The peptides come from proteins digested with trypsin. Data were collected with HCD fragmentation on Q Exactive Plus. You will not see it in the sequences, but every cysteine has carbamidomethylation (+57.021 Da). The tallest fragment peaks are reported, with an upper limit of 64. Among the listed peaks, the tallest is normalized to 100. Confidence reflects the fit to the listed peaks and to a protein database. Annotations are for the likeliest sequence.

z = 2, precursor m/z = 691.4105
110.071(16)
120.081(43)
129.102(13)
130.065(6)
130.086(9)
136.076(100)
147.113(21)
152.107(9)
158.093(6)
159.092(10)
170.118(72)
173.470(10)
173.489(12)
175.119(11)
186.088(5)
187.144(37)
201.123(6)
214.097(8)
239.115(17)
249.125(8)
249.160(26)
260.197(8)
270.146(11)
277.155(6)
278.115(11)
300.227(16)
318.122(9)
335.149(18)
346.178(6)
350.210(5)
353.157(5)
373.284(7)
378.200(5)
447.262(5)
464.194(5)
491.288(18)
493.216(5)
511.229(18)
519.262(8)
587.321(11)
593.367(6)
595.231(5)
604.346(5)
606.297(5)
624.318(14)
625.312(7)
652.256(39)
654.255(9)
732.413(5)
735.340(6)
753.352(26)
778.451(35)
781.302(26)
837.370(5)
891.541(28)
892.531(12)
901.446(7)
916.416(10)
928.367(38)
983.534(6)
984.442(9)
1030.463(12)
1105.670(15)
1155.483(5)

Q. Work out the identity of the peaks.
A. {"y1-H2O": 129.102, "y1-NH3": 130.086, "immonium Y": 136.076, "y1": 147.113, "a2": 249.160, "y2": 260.197, "b2": 277.155, "y3": 373.284, "internal GYLI": 447.262, "b3": 491.288, "y5": 593.367, "y7": 778.451, "y8": 891.541, "y9": 1105.670}

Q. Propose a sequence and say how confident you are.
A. IYK(+86.04)IGQGYLIK
Match confidence: very likely, 90%